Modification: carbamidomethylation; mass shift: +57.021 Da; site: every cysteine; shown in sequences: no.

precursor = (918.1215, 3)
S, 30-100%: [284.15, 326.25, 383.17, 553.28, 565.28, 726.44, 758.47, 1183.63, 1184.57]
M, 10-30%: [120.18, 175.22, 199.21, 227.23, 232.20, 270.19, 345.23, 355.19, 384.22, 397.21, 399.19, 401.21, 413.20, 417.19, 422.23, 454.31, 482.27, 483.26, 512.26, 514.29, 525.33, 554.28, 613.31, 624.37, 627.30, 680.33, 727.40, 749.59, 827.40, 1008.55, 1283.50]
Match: ILATDIVSPLDVPGFDNSAM[+15.9949]DGYAVR
Estimated probability: 90%
Runners-up: none
Calculated mass: 2751.3425 Da
Mass error: +0.0 ppm
Share of listed intensity explained: 33%
Peak annotations: 120.18 = Imm-F | 175.22 = y1 | 199.21 = a2 | 227.23 = b2 | 270.19 = a3 | 345.23 = y3 | 399.19 = b4 | 514.29 = b5 | 565.28 = y5 | 627.30 = b6 | 680.33 = y6 | 726.44 = b7 | 727.40 = b7 iso1 | 758.47 = y14²⁺ | 827.40 = y7

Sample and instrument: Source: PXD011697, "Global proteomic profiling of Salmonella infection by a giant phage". Sample source (organism): Salmonella phage SPN3US. Experimental condition: material: cells; medium: M9CA medium with glucose. The digestion used trypsin. Measurements were performed with Orbitrap Fusion Lumos as the instrument. Fragments were measured at unit resolution, so match them within 0.5 m/z.